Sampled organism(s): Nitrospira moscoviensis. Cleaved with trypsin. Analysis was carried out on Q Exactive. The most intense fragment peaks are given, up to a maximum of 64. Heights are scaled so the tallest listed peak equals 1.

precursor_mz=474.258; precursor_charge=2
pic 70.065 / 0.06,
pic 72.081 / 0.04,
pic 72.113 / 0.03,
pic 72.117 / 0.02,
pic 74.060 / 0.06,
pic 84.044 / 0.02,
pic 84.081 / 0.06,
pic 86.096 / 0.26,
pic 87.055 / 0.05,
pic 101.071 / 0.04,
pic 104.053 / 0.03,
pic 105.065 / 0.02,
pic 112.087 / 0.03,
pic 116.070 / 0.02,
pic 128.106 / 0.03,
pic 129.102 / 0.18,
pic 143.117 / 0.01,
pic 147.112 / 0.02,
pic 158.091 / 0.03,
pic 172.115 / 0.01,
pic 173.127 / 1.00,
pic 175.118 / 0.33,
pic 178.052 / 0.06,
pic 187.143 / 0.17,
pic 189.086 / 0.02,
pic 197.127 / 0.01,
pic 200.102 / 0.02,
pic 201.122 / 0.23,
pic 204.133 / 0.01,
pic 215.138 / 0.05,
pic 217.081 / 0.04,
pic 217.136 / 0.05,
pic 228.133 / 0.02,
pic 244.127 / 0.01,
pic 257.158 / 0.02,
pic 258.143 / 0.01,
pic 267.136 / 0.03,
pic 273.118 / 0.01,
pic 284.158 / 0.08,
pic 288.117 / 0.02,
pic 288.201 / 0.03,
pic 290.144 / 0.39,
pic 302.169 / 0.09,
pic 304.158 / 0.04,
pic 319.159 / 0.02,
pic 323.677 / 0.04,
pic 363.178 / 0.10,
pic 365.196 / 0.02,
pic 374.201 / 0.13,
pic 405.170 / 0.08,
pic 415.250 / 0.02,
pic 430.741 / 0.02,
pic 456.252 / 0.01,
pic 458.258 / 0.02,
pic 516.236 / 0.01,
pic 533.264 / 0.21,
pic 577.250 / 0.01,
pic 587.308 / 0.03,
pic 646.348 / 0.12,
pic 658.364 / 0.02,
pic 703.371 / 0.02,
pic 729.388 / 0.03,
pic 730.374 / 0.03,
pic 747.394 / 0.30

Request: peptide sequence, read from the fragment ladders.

A neutral mass of 946.501 Da follows from the precursor at m/z 474.258 with charge 2+.

Starting from water plus a proton (19.018), the y series reads from the C-terminus:
y1 175.118: +156.100 = R
y2 290.144: +115.026 = D
y3 405.170: +115.026 = D
y4 533.264: +128.094 = K
y5 646.348: +113.084 = L/I
y6 747.394: +101.046 = T
Last y ion to whole peptide (MH+): 200.11 = a gap that fits L/I + S, or T + V (order open)

b-ion series, N-terminus onward, starting at 1.007 (a proton):
b2 201.122: +200.115 = a gap that fits L/I + S, or T + V (order open)
b3 302.169: +101.047 = T
b4 415.250: +113.081 = L/I

That gives [200.115]TLKDDR; these steps do not settle the rest. Read L as L or I.

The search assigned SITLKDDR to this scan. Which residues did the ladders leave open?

- SI: calculated 200.116, observed 200.115
The whole peptide comes to 946.508 Da, against 946.501 measured.

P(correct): 99%
Fragment assignments: 175.118 is y1 | 290.144 is y2 | 405.170 is y3 | 533.264 is y4 | 267.136 is y4^2+ | 646.348 is y5 | 323.677 is y5^2+ | 747.394 is y6 | 374.201 is y6^2+ | 430.741 is y7^2+ | 201.122 is b2 | 302.169 is b3 | 415.250 is b4 | 158.091 is y1-NH3 | 273.118 is y2-NH3 | 516.236 is y4-NH3 | 729.388 is y6-H2O | 730.374 is y6-NH3 | 365.196 is y6-H2O^2+ | 284.158 is b3-H2O | 173.127 is a2 | 187.143 is internal-IT-CO | 197.127 is internal-IT-H2O | 215.138 is internal-IT | 244.127 is internal-KD | 458.258 is internal-TLKD | 74.060 is T immonium | 84.081 is K-NH3 immonium | 86.096 is L/I immonium | 112.087 is R-NH3 immonium